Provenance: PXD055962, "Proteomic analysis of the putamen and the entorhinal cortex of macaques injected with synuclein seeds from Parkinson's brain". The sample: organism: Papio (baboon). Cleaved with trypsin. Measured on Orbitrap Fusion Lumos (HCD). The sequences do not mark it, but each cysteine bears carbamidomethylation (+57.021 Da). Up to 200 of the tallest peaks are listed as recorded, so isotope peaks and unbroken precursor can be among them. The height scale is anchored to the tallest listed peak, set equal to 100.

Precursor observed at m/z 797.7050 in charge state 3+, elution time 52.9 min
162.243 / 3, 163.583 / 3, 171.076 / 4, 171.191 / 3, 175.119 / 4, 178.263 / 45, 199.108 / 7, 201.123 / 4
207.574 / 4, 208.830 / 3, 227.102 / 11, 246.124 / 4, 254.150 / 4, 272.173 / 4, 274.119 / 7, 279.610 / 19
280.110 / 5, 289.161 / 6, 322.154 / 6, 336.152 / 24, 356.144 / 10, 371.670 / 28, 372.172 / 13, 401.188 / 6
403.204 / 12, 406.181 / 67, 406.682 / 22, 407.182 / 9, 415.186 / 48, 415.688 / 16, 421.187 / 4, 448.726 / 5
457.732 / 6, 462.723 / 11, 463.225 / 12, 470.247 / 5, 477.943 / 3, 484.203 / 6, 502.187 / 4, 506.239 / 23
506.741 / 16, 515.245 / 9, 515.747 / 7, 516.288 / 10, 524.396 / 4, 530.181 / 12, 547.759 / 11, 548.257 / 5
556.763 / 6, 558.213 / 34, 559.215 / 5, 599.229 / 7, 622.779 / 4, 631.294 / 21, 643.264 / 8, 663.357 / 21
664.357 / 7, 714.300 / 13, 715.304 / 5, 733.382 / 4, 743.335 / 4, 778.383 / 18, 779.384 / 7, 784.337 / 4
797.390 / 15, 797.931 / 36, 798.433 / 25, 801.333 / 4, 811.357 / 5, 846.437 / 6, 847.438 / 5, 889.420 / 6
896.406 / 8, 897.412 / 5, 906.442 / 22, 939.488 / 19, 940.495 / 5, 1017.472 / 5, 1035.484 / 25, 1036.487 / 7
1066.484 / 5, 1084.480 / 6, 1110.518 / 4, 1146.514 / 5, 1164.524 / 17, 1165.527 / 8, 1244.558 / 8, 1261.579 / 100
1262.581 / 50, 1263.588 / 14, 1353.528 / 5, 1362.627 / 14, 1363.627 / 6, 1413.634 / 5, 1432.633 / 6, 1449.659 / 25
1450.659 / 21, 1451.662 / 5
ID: unknown